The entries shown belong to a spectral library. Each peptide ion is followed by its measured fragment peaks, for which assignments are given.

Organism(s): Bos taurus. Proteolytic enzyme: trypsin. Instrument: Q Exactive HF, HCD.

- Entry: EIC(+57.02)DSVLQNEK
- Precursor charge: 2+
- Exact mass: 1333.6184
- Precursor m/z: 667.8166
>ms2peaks
110.071,24
120.081,31
129.102,21 "y1-H2O"
130.086,10 "y1-NH3"
133.043,28 "immonium C(cam)"
145.096,10
147.113,22 "y1"
155.081,13
173.092,14
175.119,30
187.071,13
187.143,15
197.128,28
200.140,11
215.139,81 "a2"
225.126,9 "b2-H2O"
226.157,9
233.164,54
243.136,10 "b2"
244.165,12
259.094,9
260.196,12
261.160,38
270.108,22
274.188,10
276.065,20
277.118,34
288.118,24
316.111,9
345.087,13 "internal C(+57.02)DS-H2O"
363.096,10 "internal C(+57.02)DS"
385.154,15 "b3-H2O"
390.199,35 "y3"
408.162,13
473.245,100
489.275,12
500.247,10 "y4-H2O"
501.230,15 "y4-NH3"
518.258,22 "y4"
560.316,22
631.339,55 "y5"
651.345,10
659.385,23
730.411,18 "y6"
761.360,23
774.409,24
775.409,28
814.365,45
815.365,61
816.388,10
817.443,31 "y7"
845.446,38
846.448,50
862.409,14
898.968,12
932.465,30 "y8"
944.410,13
974.495,14
975.491,27
1046.527,19
1072.452,15
1073.447,27
1092.495,35 "y9"
1161.558,24
Chance of being right: 99%